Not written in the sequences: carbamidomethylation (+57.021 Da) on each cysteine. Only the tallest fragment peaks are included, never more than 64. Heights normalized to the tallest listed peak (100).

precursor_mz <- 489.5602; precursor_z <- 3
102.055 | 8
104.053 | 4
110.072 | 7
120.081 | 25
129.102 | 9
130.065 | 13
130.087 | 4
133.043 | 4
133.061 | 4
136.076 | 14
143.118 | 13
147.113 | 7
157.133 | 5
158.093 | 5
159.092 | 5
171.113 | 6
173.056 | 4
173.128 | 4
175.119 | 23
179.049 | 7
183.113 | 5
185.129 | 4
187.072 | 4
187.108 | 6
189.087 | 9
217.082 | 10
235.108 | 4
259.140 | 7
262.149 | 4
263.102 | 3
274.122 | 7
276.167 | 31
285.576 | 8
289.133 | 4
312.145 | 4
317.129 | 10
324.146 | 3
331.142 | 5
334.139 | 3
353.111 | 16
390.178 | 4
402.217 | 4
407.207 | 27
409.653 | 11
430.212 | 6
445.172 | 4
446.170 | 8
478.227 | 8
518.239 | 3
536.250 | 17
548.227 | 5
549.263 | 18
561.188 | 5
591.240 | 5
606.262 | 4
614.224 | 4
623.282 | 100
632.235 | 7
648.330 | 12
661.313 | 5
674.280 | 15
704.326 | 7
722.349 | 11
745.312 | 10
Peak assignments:
175.119 → y1 +R
276.167 → y2 +T
407.207 → y3 +M
536.250 → y4 +E
623.282 → y5 +S
312.145 → y5++
722.349 → y6 +V
274.122 → b2 +IC
331.142 → b3 +G
430.212 → b4 +V
674.280 → b6 +ED
745.312 → b7 +A
158.093 → y1-NH3
259.140 → y2-NH3
390.178 → y3-NH3
518.239 → y4-H2O
402.217 → a4
143.118 → AV-CO internal
171.113 → AV internal
187.072 → DA internal
187.108 → VS internal
189.087 → SE-CO internal
217.082 → SE internal
317.129 → CGV internal
446.170 → CGVE internal
102.055 → E immonium
104.053 → M immonium
133.043 → C(cam) immonium
Peptide: ICGVEDAVSEMTR - confident
Mods: only the fixed ones; Monoisotopic mass: 1465.6541 Da; Intensity explained: 58%; Backbone bonds with an ion: 10 of 12; Source protein: Phosphoserine phosphatase (PSPH, P78330); Position in protein: 37-49; Precursor neutral mass: 1465.659 Da

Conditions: Species of origin: Homo sapiens. Peptides were generated by digestion with trypsin. Peptides were fragmented with HCD.